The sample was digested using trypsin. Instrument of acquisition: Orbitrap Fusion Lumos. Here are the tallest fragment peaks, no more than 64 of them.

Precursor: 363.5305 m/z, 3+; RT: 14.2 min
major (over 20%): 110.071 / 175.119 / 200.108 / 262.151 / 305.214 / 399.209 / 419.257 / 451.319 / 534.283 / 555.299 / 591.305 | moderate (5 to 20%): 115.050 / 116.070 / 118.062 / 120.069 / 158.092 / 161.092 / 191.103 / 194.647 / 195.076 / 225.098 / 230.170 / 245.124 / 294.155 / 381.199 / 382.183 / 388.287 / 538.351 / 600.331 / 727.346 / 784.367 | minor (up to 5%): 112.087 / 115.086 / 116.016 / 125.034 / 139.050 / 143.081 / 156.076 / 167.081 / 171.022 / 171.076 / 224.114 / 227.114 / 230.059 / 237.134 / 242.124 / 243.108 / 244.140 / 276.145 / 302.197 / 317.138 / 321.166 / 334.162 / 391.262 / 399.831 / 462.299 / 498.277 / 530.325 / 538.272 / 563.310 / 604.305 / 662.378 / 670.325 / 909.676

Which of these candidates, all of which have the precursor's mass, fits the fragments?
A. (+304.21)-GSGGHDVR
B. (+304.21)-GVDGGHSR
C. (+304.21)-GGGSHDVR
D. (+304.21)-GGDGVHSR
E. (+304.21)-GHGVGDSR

Answer D: (+304.21)-GGDGVHSR. Matched ions (b and y): 3 for A, 5 for B, 5 for C, 11 for D and 3 for E.

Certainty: firm
Peak assignments: 175.119: y1 | 262.151: y2 | 399.209: y3 | 200.108: y3^2 | 498.277: y4 | 555.299: y5 | 670.325: y6 | 224.114: y6^3 | 727.346: y7 | 419.257: b2 | 534.283: b3 | 591.305: b4 | 158.092: y1-NH3 | 244.140: y2-H2O | 245.124: y2-NH3 | 381.199: y3-H2O | 382.183: y3-NH3 | 191.103: y3-H2O^2 | 538.272: y5-NH3 | 391.262: a2 | 563.310: a4 | 225.098: HS internal | 237.134: VH internal | 294.155: GVH internal | 110.071: imm. H | 112.087: imm. R-NH3 | 305.214: cleaved tag